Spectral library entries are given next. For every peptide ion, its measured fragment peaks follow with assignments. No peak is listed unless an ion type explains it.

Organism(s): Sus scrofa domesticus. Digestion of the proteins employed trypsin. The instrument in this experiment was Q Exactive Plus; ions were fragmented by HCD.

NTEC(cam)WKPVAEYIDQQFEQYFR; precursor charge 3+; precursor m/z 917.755
[101.071,5] (immonium Q)
[102.055,5] (immonium E)
[120.081,8] (immonium F)
[136.076,39] (immonium Y)
[159.091,4] (immonium W)
[169.133,6] (internal-PV-CO)
[175.119,19] (y1)
[188.103,8] (a2)
[197.128,5] (internal-PV)
[198.087,5] (b2-H2O)
[216.098,19] (b2)
[244.092,8] (internal-DQ)
[268.165,4] (internal-PVA)
[277.118,10] (internal-FE)
[322.187,19] (y2)
[327.129,4] (b3-H2O)
[364.150,5] (internal-AEY)
[372.151,4] (internal-DQQ)
[392.181,4] (internal-YID)
[397.208,7] (internal-PVAE)
[485.251,17] (y3)
[505.170,7] (b4)
[521.223,100] (internal-EYID)
[560.272,5] (internal-PVAEY)
[564.267,5] (y8-H2O++)
[608.277,4] (b10++)
[613.309,19] (y4)
[691.248,6] (b5)
[742.350,26] (y5)
[871.412,4] (y6-H2O)
[889.418,47] (y6)
[999.463,4] (y7-H2O)
[1000.451,8] (y7-NH3)
[1015.462,5] (b8)
[1017.476,23] (y7)
[1086.501,6] (b9)
[1128.509,13] (y8-NH3)
[1145.536,18] (y8)
[1215.544,19] (b10)
[1243.539,9] (y9-NH3)
[1260.562,43] (y9)
[1373.649,10] (y10)
[1378.608,12] (b11)
[1491.693,4] (b12)
[1536.709,4] (y11)
[1606.717,5] (b13)
Confidence: very strong, 99%

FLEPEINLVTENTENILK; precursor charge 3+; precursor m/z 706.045
[102.055,9] (immonium E)
[120.081,63] (immonium F)
[129.102,6] (y1-H2O)
[130.086,12] (y1-NH3)
[147.113,23] (y1)
[199.108,8] (internal-EP-CO)
[200.139,10] (internal-IN-CO)
[201.123,5] (internal-VT)
[203.102,14] (internal-TE-CO)
[209.092,6] (internal-EP-H2O)
[227.102,29] (internal-EP)
[228.134,13] (internal-IN)
[231.097,18] (internal-TE)
[233.165,73] (a2)
[243.134,6] (internal-LE)
[260.197,22] (y2)
[261.160,58] (b2)
[327.201,6] (internal-NLV)
[340.186,32] (internal-LEP)
[341.218,8] (internal-INL)
[345.140,9] (internal-TEN)
[357.178,6] (internal-EIN)
[390.202,19] (b3)
[454.229,29] (internal-PEIN)
[459.181,6] (internal-NTEN)
[487.324,19] (y4)
[567.313,29] (internal-PEINL)
[616.297,15] (b5)
[616.364,12] (y5)
[717.413,18] (y6)
[729.379,13] (b6)
[814.429,8] (y7-NH3)
[826.396,11] (b7-NH3)
[831.457,34] (y7)
[843.423,36] (b7)
[939.481,5] (b8-NH3)
[942.488,6] (y8-H2O)
[943.477,5] (y8-NH3)
[956.507,24] (b8)
[960.497,30] (y8)
[1043.530,9] (y9-H2O)
[1044.525,16] (y9-NH3)
[1061.546,100] (y9)
[1142.599,6] (y10-H2O)
[1160.612,14] (y10)
Confidence: very strong, 99%

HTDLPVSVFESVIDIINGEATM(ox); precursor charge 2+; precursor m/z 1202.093
[110.071,10] (immonium H)
[166.053,60] (y1)
[172.071,6] (internal-NG)
[173.092,6] (internal-AT)
[203.102,6] (y2-CH4SO)
[228.134,4] (internal-IN)
[239.114,7] (b2)
[249.090,8] (y2-H2O)
[258.108,4] (internal-GEA)
[267.100,100] (y2)
[301.114,7] (internal-NGE)
[320.126,22] (y3-H2O)
[336.130,4] (b3-H2O)
[338.137,34] (y3)
[342.202,5] (internal-IDI)
[354.140,12] (b3)
[359.155,8] (internal-GEAT)
[372.152,8] (internal-NGEA)
[439.229,6] (a4)
[449.169,4] (y4-H2O)
[449.213,4] (b4-H2O)
[467.224,30] (b4)
[506.192,13] (y5-H2O)
[524.201,18] (y5)
[564.276,4] (b5)
[597.792,5] (b11-H2O++)
[620.233,13] (y6-H2O)
[638.244,27] (y6)
[647.326,9] (b12-H2O++)
[663.345,18] (b6)
[732.367,5] (b7-H2O)
[733.314,10] (y7-H2O)
[734.303,4] (y7-NH3)
[751.326,15] (y7)
[831.434,14] (b8-H2O)
[849.446,24] (b8)
[996.515,13] (b9)
[1125.555,23] (b10)
[1194.567,8] (b11-H2O)
[1212.583,10] (b11)
[1293.648,16] (b12-H2O)
[1311.650,13] (b12)
[1424.741,26] (b13)
[1539.768,24] (b14)
[1652.855,14] (b15)
[1653.849,16] (b15 13C)
[1765.941,14] (b16)
[1879.973,5] (b17)
[1880.962,7] (b17 13C)
Confidence: very strong, 99%